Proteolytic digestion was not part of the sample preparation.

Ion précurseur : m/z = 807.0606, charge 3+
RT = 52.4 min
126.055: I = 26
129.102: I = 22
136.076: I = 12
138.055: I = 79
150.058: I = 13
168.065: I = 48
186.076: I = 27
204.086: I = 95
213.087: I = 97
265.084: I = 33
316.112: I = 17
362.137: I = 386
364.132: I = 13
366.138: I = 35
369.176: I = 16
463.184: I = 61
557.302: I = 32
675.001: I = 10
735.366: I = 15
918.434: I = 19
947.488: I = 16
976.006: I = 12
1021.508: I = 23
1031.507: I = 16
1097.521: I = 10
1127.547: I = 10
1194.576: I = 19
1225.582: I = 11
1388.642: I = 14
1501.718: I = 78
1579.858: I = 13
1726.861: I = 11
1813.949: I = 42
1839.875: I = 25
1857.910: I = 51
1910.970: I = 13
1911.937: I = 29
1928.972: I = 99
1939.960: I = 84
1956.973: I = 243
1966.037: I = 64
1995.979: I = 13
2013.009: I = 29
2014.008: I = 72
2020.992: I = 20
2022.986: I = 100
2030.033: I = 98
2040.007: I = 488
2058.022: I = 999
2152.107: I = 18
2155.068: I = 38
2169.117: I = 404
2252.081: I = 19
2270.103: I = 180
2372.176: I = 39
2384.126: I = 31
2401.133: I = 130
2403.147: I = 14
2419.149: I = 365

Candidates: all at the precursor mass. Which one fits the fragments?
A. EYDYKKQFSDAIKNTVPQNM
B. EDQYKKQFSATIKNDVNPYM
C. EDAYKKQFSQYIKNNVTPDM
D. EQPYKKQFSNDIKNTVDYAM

C (EDAYKKQFSQYIKNNVTPDM).

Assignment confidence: 0.99
Annotated peaks: 150.058: y1; 265.084: y2; 362.137: y3; 463.184: y4; 918.434: y8; 1031.507: y9; 1194.576: y10; 316.112: b3; 735.366: b6; 1097.521: b9; 1225.582: b10; 1388.642: b11; 1501.718: b12; 1857.910: b15; 1956.973: b16; 2058.022: b17; 2155.068: b18; 2270.103: b19; 1939.960: b16-NH3; 2040.007: b17-H2O; 2252.081: b19-H2O; 1928.972: a16; 2030.033: a17; 2419.149: p; 213.087: internal-PD; 136.076: imm. Y